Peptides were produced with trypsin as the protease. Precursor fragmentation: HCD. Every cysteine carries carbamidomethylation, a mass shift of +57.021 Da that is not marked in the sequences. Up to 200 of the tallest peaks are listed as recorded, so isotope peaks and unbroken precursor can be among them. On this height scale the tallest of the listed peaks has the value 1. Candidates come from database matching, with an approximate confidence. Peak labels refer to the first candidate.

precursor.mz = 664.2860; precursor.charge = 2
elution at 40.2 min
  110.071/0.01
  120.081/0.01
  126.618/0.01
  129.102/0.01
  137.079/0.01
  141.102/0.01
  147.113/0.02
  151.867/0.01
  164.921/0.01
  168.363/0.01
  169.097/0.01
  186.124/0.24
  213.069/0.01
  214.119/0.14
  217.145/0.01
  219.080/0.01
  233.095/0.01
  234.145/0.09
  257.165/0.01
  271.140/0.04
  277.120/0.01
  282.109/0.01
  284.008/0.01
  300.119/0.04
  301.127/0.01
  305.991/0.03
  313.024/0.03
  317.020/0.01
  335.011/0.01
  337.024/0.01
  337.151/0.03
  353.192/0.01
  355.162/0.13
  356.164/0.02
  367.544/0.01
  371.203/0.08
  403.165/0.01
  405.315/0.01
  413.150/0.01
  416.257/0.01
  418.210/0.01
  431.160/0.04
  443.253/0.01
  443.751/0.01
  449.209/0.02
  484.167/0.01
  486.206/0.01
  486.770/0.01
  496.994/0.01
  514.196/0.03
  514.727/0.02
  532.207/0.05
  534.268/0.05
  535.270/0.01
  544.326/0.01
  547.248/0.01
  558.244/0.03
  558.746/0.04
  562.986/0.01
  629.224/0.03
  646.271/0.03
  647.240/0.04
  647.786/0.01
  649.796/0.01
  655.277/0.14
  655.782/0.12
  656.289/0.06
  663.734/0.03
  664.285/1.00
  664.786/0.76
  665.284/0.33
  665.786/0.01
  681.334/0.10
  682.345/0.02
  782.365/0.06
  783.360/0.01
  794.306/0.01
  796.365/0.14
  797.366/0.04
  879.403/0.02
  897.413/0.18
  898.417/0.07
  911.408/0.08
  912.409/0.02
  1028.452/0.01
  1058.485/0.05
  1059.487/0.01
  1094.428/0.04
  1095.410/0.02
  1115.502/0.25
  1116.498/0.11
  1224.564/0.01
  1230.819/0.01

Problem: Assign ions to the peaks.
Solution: 147.11 = y(1); 234.15 = y(2); 371.20 = y(3); 534.27 = y(4); 681.33 = y(5); 796.37 = y(6); 897.41 = y(7); 449.21 = y(7)^2+; 1028.45 = y(8); 514.73 = y(8)^2+; 558.24 = y(9)^2+; 300.12 = b(3); 431.16 = b(4); 532.21 = b(5); 647.24 = b(6); 794.31 = b(7); 1094.43 = b(9); 129.10 = y(1)-18; 353.19 = y(3)-18; 879.40 = y(7)-18; 282.11 = b(3)-18; 413.15 = b(4)-18; 514.20 = b(5)-18; 629.22 = b(6)-18; 403.17 = a(4); 655.28 = precursor-18^2+; 664.29 = precursor^2+; 219.08 = int. SM; 233.10 = int. MT; 110.07 = imm H; 120.08 = imm F; 535.27 = y(4) isotope; 655.78 = precursor-18^2+ isotope; 656.29 = precursor-18^2+ 2nd isotope; 664.79 = precursor^2+ isotope; 665.28 = precursor^2+ 2nd isotope; 665.79 = precursor^2+ 3rd isotope; 797.37 = y(6) isotope; 898.42 = y(7) isotope

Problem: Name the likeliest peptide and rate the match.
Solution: [Gln->pyro-Glu]-QTSMTDFYHSK, near certain, 99%